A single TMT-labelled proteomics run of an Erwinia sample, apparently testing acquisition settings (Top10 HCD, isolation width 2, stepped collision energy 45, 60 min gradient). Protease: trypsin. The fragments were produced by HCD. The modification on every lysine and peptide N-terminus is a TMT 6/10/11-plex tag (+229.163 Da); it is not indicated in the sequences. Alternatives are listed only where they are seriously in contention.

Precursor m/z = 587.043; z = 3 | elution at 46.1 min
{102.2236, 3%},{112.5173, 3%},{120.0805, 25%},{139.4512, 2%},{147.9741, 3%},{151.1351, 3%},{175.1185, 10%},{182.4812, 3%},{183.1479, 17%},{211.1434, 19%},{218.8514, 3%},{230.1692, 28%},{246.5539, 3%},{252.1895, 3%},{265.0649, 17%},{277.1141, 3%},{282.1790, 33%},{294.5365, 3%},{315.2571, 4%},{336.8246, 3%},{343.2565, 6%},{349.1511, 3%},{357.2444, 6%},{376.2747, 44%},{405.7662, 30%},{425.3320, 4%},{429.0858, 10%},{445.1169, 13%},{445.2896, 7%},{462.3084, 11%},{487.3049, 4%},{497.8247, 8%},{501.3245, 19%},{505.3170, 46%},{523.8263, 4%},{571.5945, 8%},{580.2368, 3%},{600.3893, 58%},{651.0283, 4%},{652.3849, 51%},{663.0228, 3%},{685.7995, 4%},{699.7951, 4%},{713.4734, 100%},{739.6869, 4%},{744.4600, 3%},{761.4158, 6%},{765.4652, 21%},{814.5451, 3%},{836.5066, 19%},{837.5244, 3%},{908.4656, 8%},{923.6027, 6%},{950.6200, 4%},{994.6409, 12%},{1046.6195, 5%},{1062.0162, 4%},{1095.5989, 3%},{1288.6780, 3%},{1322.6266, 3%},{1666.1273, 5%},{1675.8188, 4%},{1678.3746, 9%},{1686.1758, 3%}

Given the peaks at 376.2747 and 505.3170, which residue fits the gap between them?
The gap equals 129.0423 and corresponds to glutamate (E), which has a residue mass of 129.0426.

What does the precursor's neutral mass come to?
(m/z − 1.00728) × 3 = 1758.107 Da.

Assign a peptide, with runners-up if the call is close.
ISAVIPIALFEK
Match probability: 90%
Other candidates: none

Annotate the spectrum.
120.0805,imm F
183.1479,internal IP-CO
211.1434,internal IP
230.1692,cleaved tag
282.1790,internal PIA
315.2571,a1+
343.2565,b1+
376.2747,y1+
487.3049,y2-H2O+
501.3245,b3+
505.3170,y2+
523.8263,y7++
600.3893,b4+
652.3849,y3+
713.4734,b5+
765.4652,y4+
836.5066,y5+
923.6027,b7+
994.6409,b8+

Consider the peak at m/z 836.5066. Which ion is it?
m/z 836.5066: y5+, the last 5 residues (ALFEK), charge 1+.

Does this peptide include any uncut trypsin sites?
None.